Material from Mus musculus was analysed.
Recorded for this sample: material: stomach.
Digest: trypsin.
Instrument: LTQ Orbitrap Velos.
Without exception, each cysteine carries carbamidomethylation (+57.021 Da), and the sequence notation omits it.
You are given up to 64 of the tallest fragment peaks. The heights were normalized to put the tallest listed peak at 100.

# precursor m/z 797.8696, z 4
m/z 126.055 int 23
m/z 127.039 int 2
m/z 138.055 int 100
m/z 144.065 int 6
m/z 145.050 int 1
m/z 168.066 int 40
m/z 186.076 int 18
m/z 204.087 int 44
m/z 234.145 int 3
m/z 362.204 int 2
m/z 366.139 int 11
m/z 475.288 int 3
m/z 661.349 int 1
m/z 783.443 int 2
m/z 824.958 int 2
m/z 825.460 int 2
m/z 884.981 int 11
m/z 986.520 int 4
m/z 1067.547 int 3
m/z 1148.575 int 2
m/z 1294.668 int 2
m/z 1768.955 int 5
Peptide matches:
1. LHRLN[Glycan:HexNAc4Hex5]ASIADLQSK: 0.90
Formula: C129H218N26O66; Matched intensity: 89%; Backbone bonds with an ion: 4 of 13; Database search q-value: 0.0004; Precursor neutral mass: 3187.449 Da
Fragment matches:
138.055 → HexNAc fragment oxonium
144.065 → HexNAc fragment oxonium
168.066 → HexNAc-2H2O oxonium
186.076 → HexNAc-H2O oxonium
204.087 → HexNAc oxonium
234.145 → y2
362.204 → y3
366.139 → HexHexNAc oxonium
475.288 → y4
661.349 → y6
783.443 → Y0^2
884.981 → Y1^2
986.520 → Y2^2
1067.547 → Y3^2
1148.575 → Y4^2
1768.955 → Y1